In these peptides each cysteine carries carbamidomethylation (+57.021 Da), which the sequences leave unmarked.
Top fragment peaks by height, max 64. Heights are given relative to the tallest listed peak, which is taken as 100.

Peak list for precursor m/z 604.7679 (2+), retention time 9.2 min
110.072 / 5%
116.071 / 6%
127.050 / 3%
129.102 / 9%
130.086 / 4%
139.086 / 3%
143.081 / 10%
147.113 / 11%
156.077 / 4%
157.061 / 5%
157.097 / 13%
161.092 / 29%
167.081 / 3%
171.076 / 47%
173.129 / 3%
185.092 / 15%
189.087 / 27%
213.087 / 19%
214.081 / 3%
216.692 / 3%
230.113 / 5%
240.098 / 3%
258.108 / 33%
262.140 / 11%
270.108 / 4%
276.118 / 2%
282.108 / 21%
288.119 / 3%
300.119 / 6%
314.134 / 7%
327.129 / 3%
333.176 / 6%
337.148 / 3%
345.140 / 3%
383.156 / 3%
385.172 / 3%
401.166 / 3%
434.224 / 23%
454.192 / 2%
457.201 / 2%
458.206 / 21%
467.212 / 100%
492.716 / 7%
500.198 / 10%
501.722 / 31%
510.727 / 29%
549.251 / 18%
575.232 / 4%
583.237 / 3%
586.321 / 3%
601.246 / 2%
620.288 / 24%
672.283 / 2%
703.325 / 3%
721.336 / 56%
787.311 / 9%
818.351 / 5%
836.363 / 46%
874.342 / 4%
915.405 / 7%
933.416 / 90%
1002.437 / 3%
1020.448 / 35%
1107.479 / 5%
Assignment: TSSPDTADTADK
Posterior probability: 99%
Next best: none close
PTMs: none
Calculated monoisotopic mass: 1207.5204 Da
Error: +0.7 ppm
Share of listed intensity explained: 89%
Bond coverage: 11 of 11
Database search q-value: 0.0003
From protein: Uncharacterized protein (A0A0F7SW48)
Protein positions: 16-27
Species: Phaffia rhodozyma
Measured neutral mass: 1207.521 Da
Stretches of unproven order: none
What each peak is:
- y1-H2O, 129.102
- y1-NH3, 130.086
- y1, 147.113
- int(SP-CO), 157.097
- a2, 161.092
- int(SP-H2O), 167.081
- b2-H2O, 171.076
- int(SP), 185.092
- b2, 189.087
- int(PD), 213.087
- b3-H2O, 258.108
- y2, 262.140
- int(DTA-H2O), 270.108
- b3, 276.118
- int(SPD-H2O), 282.108
- int(DTA), 288.119
- int(SPD), 300.119
- int(PDT), 314.134
- y3, 333.176
- int(PDTA), 385.172
- int(SPDT), 401.166
- y4, 434.224
- y9-H2O^2, 458.206
- y9^2, 467.212
- int(PDTAD), 500.198
- y10-H2O^2, 501.722
- y10^2, 510.727
- y5, 549.251
- int(PDTADT), 601.246
- y6, 620.288
- y7-H2O, 703.325
- y7, 721.336
- y8-H2O, 818.351
- y8, 836.363
- y9-H2O, 915.405
- y9, 933.416
- y10-H2O, 1002.437
- y10, 1020.448
- y11, 1107.479

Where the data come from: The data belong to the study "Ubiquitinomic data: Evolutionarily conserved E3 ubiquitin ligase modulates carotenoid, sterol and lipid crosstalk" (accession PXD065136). The biological source of the sample is Phaffia rhodozyma. Sample details: strain: CBS 6938; genotype: wild type; material: cells; time: 12 h culture; extract: K-ε-GG ubiquitin remnant peptide enrichment. The protease used was trypsin. Peptides were fragmented with HCD and the spectra were recorded on Q Exactive HF-X.